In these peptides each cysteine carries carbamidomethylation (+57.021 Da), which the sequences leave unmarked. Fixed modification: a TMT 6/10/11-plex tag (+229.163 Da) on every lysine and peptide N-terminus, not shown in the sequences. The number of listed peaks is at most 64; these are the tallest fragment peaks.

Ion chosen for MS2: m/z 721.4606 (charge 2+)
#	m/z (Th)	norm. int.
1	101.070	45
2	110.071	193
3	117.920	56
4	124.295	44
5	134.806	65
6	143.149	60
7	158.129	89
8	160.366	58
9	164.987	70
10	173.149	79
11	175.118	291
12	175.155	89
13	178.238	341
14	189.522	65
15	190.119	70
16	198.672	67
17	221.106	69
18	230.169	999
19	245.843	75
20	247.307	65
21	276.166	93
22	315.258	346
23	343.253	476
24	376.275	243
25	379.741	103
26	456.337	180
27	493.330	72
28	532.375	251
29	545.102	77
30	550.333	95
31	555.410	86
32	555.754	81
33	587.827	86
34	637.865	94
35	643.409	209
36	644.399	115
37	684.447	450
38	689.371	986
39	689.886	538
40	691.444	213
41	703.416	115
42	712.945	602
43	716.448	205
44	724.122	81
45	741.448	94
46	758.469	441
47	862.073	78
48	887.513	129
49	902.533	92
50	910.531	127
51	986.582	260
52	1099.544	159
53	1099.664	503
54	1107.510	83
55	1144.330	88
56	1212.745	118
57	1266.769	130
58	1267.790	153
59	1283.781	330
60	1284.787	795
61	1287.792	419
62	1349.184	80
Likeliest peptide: IIEVPERK (confidence 70%) or IIVEPERK (confidence 25%)
Two adjacent residues could be the other way round.
Measured neutral mass: 1440.907 Da
Peak labels, assuming the first:
m/z 230.169: tag ion
m/z 712.945: prec-NH3²⁺
m/z 1099.664: y7
m/z 343.253: b1
m/z 684.447: b4
m/z 758.469: y4
m/z 315.258: a1
m/z 986.582: y6
m/z 532.375: y2
m/z 376.275: y1
m/z 643.409: y3-H2O
m/z 456.337: b2
m/z 379.741: y4²⁺
m/z 550.333: y7²⁺
m/z 741.448: y4-NH3

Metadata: Organism: Felis catus. Digestion: trypsin. Note that the instrument was Orbitrap Fusion Lumos.